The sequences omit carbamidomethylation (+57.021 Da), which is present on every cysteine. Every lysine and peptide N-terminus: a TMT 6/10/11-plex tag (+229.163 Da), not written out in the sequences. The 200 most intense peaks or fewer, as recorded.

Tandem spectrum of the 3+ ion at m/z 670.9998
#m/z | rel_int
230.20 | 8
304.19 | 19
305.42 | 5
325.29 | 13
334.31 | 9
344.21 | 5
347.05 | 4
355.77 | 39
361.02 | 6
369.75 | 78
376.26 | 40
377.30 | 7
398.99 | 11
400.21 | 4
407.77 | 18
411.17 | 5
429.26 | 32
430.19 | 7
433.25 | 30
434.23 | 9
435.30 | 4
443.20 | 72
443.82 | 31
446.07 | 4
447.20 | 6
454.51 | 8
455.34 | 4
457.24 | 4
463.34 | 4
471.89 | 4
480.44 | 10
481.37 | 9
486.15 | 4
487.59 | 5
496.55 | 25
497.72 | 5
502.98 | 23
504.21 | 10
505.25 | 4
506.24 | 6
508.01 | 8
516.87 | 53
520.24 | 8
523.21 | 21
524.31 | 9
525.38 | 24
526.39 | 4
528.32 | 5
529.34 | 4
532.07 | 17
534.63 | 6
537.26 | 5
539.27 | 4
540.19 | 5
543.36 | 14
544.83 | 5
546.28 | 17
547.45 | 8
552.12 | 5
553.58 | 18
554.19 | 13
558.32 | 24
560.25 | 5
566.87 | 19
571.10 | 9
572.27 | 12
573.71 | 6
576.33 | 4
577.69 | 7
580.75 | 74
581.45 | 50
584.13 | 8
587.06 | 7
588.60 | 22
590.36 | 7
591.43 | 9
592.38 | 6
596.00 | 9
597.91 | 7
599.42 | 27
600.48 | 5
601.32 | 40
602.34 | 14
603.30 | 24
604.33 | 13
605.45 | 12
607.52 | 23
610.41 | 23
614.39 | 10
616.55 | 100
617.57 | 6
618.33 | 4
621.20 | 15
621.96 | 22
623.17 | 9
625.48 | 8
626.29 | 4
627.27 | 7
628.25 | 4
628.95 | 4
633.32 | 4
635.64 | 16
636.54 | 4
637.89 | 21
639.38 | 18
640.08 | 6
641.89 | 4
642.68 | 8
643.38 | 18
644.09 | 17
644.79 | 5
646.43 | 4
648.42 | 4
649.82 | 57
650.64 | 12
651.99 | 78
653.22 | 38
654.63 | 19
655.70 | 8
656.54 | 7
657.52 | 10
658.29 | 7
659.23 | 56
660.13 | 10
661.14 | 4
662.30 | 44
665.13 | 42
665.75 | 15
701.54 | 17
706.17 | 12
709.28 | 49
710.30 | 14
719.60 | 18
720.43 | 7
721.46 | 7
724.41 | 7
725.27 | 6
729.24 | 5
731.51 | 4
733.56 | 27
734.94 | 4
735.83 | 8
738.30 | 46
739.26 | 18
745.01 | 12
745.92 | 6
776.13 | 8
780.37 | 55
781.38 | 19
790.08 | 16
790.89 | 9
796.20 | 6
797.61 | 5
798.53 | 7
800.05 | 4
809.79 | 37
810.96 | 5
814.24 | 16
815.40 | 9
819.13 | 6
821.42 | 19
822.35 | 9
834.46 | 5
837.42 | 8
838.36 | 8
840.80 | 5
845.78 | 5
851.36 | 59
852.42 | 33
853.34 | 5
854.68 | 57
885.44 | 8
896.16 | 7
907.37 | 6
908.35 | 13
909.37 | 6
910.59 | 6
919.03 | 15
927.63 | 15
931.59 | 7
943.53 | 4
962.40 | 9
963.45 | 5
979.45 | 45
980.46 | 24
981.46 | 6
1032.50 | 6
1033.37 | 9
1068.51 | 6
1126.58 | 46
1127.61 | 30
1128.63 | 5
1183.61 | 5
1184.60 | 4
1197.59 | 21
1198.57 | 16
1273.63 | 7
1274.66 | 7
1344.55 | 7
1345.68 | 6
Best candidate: QQDHFFQAAYLEER
Estimated probability: 99%
Modifications: only the fixed ones; Elemental formula: C88[13C]4H132N23[15N]O27; Calculated mass: 2009.9798 Da; Mass error: -1.1 ppm; Cleavages seen: 11 of 13; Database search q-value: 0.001; From protein: Pleckstrin (Plek, Q4KM33); Neutral mass: 2009.978 Da; Residues the ladder does not order: Q1-D3
Peak identities:
  304.19 y2
  369.75 b4^2
  433.25 y3
  434.23 y3 13C
  443.20 b5^2
  516.87 b6^2
  546.28 y4
  547.45 y4 13C
  580.75 b7^2
  601.32 b3
  602.34 b3 13C
  616.55 b8^2
  651.99 b9^2
  665.13 parent-H2O^3
  709.28 y5
  710.30 y5 13C
  733.56 b10^2
  738.30 b4
  739.26 b4 13C
  780.37 y6
  781.38 y6 13C
  790.08 b11^2
  851.36 y7
  852.42 y7 13C
  854.68 b12^2
  885.44 b5
  919.03 b13^2
  979.45 y8
  980.46 y8 13C
  1032.50 b6
  1126.58 y9
  1127.61 y9 13C
  1273.63 y10
  1274.66 y10 13C

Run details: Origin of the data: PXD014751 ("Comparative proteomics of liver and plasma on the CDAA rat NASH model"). The sample was sourced from Rattus norvegicus. The sample: strain: Han Wistar (RjHan:WI); time: 12 weeks on diet; diet: CDAA and CSAA animals mixed in one TMT plex. Cleavage enzyme: trypsin. The fragmentation method was CID, and the measurements were made on Orbitrap Fusion Lumos. The fragment scans are low resolution (about ±0.5 m/z).